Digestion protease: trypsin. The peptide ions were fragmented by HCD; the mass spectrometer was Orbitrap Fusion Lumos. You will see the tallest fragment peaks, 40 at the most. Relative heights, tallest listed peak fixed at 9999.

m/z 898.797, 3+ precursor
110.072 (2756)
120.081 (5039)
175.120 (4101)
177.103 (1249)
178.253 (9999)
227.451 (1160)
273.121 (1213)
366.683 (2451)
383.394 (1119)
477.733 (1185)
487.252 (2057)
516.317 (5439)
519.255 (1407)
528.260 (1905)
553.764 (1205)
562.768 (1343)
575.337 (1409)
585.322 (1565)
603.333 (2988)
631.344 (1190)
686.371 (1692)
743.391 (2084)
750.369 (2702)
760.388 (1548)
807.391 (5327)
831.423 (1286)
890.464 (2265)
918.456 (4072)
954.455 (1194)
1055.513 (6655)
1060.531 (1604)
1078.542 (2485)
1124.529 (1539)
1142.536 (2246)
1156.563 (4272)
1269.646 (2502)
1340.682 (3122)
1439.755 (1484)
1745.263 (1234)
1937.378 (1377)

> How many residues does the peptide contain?
It contains 24 residues.

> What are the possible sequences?
(tmt)-GASGTM(ox)GFTSIVALTHSAEDLLDR
How sure: very high, 99%

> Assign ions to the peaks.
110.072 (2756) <immonium H>
120.081 (5039) <immonium F>
175.120 (4101) <y1>
177.103 (1249) <?>
178.253 (9999) <?>
227.451 (1160) <?>
273.121 (1213) <y2-NH3>
366.683 (2451) <?>
383.394 (1119) <?>
477.733 (1185) <?>
487.252 (2057) <?>
516.317 (5439) <y4>
519.255 (1407) <y9-H2O 2+>
528.260 (1905) <y9 2+>
553.764 (1205) <?>
562.768 (1343) <?>
575.337 (1409) <a5>
585.322 (1565) <b5-H2O>
603.333 (2988) <b5>
631.344 (1190) <y5>
686.371 (1692) <b6-CH4SO>
743.391 (2084) <b7-CH4SO>
750.369 (2702) <b6>
760.388 (1548) <y6>
807.391 (5327) <b7>
831.423 (1286) <y7>
890.464 (2265) <b8-CH4SO>
918.456 (4072) <y8>
954.455 (1194) <b8>
1055.513 (6655) <b9>
1060.531 (1604) <?>
1078.542 (2485) <b10-CH4SO>
1124.529 (1539) <b10-H2O>
1142.536 (2246) <b10>
1156.563 (4272) <y10>
1269.646 (2502) <y11>
1340.682 (3122) <y12>
1439.755 (1484) <y13>
1745.263 (1234) <?>
1937.378 (1377) <?>

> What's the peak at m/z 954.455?
The signal at m/z 954.455 corresponds to b8, namely the first 8 residues (GASGTMGF), charge 1+.